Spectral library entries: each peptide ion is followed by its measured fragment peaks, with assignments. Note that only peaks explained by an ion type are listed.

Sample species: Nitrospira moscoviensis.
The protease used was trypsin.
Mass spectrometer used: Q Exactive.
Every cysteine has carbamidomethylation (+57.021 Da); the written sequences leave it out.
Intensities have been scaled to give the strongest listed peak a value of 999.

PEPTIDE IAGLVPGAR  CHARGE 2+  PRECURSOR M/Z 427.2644
70.066 47 P immonium, 72.081 50 V immonium, 86.097 999 L/I immonium, 143.117 28 int GL-CO, 157.133 249 a2,
171.112 17 int GL, 175.118 99 y1, 185.128 140 b2, 200.618 17 y4++, 226.117 20 int PGA,
242.149 180 b3, 341.217 21 int AGLV, 383.201 114 y4-NH3, 400.228 278 y4, 499.296 87 y5,
612.378 19 y6, 669.401 182 y7, 740.437 98 y8
P(correct): 99%

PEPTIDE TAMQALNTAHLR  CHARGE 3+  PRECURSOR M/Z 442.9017
101.071 464 Q immonium, 104.053 644 M immonium, 110.071 518 H immonium, 145.097 999 a2, 173.092 565 b2,
175.118 601 y1, 331.141 168 int AMQ, 425.260 294 y3, 496.297 152 y4, 711.381 361 y6,
895.498 221 y8
P(correct): 99%

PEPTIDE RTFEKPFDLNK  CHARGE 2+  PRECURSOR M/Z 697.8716
129.101 999 y1-H2O, 147.113 327 y1, 261.155 592 y2, 360.154 523 int PFD, 374.238 273 y3,
511.264 261 b8++, 534.265 232 b4, 645.335 228 b5-NH3, 662.353 652 b5, 1021.500 619 b8
P(correct): 99%

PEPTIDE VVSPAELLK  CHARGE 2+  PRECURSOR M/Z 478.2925
70.065 119 P immonium, 72.081 999 V immonium, 84.081 78 K-NH3 immonium, 86.097 410 L/I immonium, 129.102 116 y1-H2O,
130.086 36 y1-NH3, 147.112 101 y1, 157.097 37 int SP-CO, 169.096 38 int PA, 171.148 842 a2,
185.091 56 int SP, 187.107 45 int VS, 199.143 285 b2, 260.196 45 y2, 286.175 40 b3,
298.138 109 int PAE, 335.708 139 y6++, 373.279 62 y3, 385.169 95 int SPAE, 411.221 99 int PAEL,
502.324 54 y4, 573.356 47 y5, 670.411 107 y6, 757.442 210 y7
P(correct): 99%

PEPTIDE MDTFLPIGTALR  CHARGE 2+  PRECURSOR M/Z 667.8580
104.053 134 M immonium, 120.080 378 F immonium, 175.118 240 y1, 247.073 158 b2, 330.109 204 b3-H2O,
346.137 83 int DTF-H2O, 348.120 182 b3, 364.149 61 int DTF, 517.305 69 y5, 710.415 61 y7-NH3,
727.442 999 y7, 840.526 150 y8
P(correct): 99%